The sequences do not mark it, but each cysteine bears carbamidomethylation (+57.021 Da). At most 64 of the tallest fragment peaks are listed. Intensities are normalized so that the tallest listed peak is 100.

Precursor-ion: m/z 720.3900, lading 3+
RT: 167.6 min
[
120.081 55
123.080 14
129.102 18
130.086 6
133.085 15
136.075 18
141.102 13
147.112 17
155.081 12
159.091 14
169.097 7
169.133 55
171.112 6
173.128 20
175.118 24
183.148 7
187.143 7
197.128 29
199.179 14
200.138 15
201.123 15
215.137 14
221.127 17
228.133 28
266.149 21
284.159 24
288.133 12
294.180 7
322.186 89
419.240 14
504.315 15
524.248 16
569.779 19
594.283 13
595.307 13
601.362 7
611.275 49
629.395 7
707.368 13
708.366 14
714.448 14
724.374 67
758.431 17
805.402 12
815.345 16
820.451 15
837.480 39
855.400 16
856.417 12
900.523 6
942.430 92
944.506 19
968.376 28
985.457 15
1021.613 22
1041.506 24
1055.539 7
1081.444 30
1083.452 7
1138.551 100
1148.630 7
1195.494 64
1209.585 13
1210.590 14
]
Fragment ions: y1 at 175.118, y2 at 322.186, y4 at 524.248, y5 at 611.275, y7 at 855.400, y8 at 942.430, y9 at 1041.506, y10 at 1138.551, y10++ at 569.779, y11 at 1209.585, b2 at 155.081, b9 at 837.480, y18-H2O++ at 944.506, b7-NH3 at 594.283, b8-NH3 at 707.368, b9-NH3 at 820.451, internal AP-CO at 141.102, internal AP at 169.097, internal PV-CO at 169.133, internal VT-CO at 173.128, internal PV at 197.128, internal VT at 201.123, internal PVS-H2O at 266.149, internal PVS at 284.159, Imm-F at 120.081, y11 isotope at 1210.590
Possible peptides:
1. GPVTNAAILLAPVSMLSSDFR 0.90
Mods: none; Formula: C96H159N25O29S; Theoretical neutral mass: 2158.1456 Da; Precursor error: +1.2 ppm; Share of listed intensity explained: 56%; Cleavages seen: 11 of 20; Source protein: WD repeat-containing protein 18 (WDR18, Q9BV38); Measured neutral mass: 2158.148 Da

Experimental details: The specimen is from Homo sapiens. Sample details: run type: fraction series; strain: HEK293; material: cells; dose: 1 mg peptide; fraction: 03. The peptides result from digestion with trypsin. MS/MS fragmentation: HCD.